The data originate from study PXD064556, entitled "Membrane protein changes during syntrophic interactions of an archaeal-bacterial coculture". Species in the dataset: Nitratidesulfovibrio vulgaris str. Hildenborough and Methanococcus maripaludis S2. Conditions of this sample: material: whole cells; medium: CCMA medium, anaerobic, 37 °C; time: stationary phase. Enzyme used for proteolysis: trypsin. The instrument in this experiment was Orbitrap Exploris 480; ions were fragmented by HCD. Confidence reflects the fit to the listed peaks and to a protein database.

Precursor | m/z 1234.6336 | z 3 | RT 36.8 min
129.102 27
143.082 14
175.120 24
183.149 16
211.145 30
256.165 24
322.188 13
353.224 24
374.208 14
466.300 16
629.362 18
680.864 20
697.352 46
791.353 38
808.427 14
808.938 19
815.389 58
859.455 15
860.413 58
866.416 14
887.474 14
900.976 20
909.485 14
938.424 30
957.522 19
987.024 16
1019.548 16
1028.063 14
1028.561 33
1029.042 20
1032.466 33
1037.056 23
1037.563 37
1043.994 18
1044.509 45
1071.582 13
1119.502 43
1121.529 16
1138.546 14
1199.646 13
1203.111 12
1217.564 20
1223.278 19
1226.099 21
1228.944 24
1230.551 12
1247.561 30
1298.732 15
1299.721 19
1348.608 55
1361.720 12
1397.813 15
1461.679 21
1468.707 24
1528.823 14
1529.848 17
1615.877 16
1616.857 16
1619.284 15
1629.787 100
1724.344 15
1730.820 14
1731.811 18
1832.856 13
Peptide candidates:
  AALPIYKEANKVVMSPSATTPALTQSGDYPMFFR [99%]
Modified residues: none
Elemental formula: C168H261N41O49S2
Calculated mass: 3700.8633 Da
Mass error: +4.2 ppm
Backbone bonds with an ion: 21 of 33
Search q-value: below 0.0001
Peak identities: b2 (143.082); y1 (175.120); internal LP-CO (183.149); internal LP (211.145); b3 (256.165); y2 (322.188); b4 (353.224); internal PIY (374.208); b5 (466.300); b6 (629.362); y5 (697.352); y14++ (815.389); y6 (860.413); b9 (957.522); b20-H2O++ (1028.063); b20-NH3++ (1028.561); y8 (1032.466); b20++ (1037.056); b20++ 13C (1037.563); y19++ (1043.994); b10 (1071.582); y9 (1119.502); parent-NH3+++ (1228.944); y10 (1247.561); b12 (1298.732); y11 (1348.608); b13 (1397.813); y12 (1461.679); b15 (1615.877); y14 (1629.787); y15 (1730.820); y15 13C (1731.811)